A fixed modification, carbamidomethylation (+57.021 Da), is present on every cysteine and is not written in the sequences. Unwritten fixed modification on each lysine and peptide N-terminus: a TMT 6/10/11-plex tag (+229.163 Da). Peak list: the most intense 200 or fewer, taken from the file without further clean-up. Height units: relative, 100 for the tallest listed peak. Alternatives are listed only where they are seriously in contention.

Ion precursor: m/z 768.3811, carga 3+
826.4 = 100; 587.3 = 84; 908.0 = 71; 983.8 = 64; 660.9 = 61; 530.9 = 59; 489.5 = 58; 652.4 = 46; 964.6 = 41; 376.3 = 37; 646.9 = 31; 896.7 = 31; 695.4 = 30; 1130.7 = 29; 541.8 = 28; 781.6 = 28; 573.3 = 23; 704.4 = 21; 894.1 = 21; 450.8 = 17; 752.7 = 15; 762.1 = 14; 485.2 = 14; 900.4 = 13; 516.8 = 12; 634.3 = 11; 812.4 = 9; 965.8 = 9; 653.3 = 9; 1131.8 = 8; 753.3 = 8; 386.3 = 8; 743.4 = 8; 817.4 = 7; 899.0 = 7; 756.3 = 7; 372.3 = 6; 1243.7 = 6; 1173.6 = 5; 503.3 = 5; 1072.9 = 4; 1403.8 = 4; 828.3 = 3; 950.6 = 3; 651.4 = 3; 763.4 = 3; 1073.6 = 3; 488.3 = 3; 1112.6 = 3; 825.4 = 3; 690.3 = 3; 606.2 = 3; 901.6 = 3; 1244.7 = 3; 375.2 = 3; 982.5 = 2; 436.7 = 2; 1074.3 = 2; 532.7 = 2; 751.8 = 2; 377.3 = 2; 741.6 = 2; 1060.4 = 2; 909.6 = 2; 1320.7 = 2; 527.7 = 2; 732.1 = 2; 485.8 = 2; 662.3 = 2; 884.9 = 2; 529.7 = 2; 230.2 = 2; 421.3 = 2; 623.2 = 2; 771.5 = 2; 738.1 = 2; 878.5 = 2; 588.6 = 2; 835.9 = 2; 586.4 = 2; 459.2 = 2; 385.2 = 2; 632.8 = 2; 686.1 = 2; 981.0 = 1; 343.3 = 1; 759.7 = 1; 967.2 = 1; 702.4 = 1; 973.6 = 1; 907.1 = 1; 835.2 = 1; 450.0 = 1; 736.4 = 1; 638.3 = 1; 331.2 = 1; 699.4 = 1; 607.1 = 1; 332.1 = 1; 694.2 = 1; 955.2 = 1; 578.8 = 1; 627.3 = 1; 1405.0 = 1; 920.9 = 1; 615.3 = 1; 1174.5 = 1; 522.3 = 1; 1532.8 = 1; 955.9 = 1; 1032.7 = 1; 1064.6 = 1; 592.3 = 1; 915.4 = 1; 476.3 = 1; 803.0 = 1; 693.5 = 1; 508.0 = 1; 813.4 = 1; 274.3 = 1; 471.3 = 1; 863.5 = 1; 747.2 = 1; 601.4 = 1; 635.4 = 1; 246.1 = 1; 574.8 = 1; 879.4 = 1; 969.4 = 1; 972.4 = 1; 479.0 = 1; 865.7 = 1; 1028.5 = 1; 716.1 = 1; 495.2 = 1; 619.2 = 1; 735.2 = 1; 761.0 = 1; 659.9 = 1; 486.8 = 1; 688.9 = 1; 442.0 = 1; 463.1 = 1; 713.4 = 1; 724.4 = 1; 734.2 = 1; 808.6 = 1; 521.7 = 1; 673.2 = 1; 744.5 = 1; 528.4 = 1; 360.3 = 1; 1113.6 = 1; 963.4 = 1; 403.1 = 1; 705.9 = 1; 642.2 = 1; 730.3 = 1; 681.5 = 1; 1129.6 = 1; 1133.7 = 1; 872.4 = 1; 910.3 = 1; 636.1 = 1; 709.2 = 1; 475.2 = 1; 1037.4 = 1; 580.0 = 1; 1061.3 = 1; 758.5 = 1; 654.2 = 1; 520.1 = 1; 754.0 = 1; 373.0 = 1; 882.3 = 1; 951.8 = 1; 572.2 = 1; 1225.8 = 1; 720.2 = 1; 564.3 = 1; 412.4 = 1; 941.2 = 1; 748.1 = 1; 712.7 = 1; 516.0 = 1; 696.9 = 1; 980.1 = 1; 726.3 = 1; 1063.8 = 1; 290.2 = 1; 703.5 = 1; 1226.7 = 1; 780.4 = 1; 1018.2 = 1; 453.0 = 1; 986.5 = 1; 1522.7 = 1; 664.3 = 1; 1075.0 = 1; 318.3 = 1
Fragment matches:
376.3,y1
377.3,y1 iso1
386.3,b4^2
450.8,b5^2
485.2,b2-H2O
489.5,y2
503.3,b2
530.9,b6^2
587.3,b7^2
634.3,b3
635.4,b3 iso1
652.4,y3
653.3,y3 iso1
660.9,b8^2
695.4,b9-H2O^2
704.4,b9^2
762.1,b10^2
763.4,y4-H2O
781.6,y4
826.4,b11^2
896.7,y5
899.0,b12-H2O^2
900.4,b5
901.6,b5 iso1
908.0,b12^2
964.6,b13^2
983.8,y6
1060.4,b6
1061.3,b6 iso1
1112.6,y7-H2O
1113.6,y7-H2O iso1
1130.7,y7
1131.8,y7 iso1
1173.6,b7
1174.5,b7 iso1
1243.7,y8
1244.7,y8 iso1
1320.7,b8
1403.8,y9
1405.0,y9 iso1
Top hit: LCMHECLFSDEYLK
Estimated confidence: very strong
Modified residues: only the fixed ones
Monoisotopic mass: 2302.1202 Da
Matched intensity: 72%
Cleavages seen: 12 of 13
Residues whose order the peaks leave open: L1-C2

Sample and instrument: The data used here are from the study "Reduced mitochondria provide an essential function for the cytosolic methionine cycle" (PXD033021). The material is from Paratrimastix pyriformis. Sample conditions: material: cells; tmt channels: differential centrifugation subcellular fractions (LOPIT). Cleavage enzyme: trypsin. How were the spectra acquired? On Orbitrap Fusion, using CID. Expect fragment mass errors of up to 0.5 m/z.